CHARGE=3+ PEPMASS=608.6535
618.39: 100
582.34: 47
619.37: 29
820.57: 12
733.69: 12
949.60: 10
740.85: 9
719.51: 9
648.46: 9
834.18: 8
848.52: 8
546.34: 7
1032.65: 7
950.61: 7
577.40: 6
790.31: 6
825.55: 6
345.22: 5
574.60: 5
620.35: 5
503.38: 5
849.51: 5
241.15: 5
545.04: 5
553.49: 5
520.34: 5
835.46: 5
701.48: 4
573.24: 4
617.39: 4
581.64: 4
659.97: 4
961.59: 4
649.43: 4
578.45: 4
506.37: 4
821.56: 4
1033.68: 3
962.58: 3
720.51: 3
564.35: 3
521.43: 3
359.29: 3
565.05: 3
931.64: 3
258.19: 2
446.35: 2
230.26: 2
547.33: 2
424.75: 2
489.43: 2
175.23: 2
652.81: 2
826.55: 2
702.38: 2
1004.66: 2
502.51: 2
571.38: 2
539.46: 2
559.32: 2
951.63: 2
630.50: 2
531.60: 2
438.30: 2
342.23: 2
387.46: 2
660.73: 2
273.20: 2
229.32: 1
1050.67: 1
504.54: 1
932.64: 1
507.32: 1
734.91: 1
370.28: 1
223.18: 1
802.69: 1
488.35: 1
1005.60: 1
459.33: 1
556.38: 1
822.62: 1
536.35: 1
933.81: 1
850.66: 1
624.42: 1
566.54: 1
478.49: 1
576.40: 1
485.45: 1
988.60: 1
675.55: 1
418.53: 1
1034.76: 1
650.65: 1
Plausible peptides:
#1 (tmt)-DTGDTRETAAAFIAR: 99%
Precursor mass error: +0.6 ppm
Share of listed intensity explained: 50%
Cleavages seen: 11 of 14
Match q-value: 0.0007
Precursor neutral mass: 1822.939 Da
Ions assigned:
  618.39 b4
  619.37 b4 isotope
  820.57 y8
  733.69 b12++
  949.60 y9
  740.85 y14++
  719.51 y7 or b5
  648.46 y6
  950.61 y9 isotope
  577.40 y5
  825.55 b14++
  345.22 b1
  503.38 b3
  659.97 b11++
  649.43 y6 isotope
  506.37 y4
  821.56 y8 isotope
  359.29 y3
  446.35 b2
  504.54 b3 isotope
  507.32 y4 isotope

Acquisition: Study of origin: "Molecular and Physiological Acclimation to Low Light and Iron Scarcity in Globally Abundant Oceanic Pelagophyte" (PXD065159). Sample species: Pelagomonas calceolata. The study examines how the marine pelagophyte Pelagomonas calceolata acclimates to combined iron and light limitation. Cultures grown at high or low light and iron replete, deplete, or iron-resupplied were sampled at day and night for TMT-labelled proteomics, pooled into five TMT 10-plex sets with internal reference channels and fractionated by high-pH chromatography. Recorded for this sample: strain: CCMP1756; material: cells; medium: Aquil synthetic seawater; mixed conditions: iron replete, deplete and resupply at high and low light, day and night, plus pooled reference; fraction: 3. enzyme=trypsin. Acquisition details: instrument LTQ Orbitrap Velos, fragmentation CID. Fragment m/z values are accurate only to about 0.5.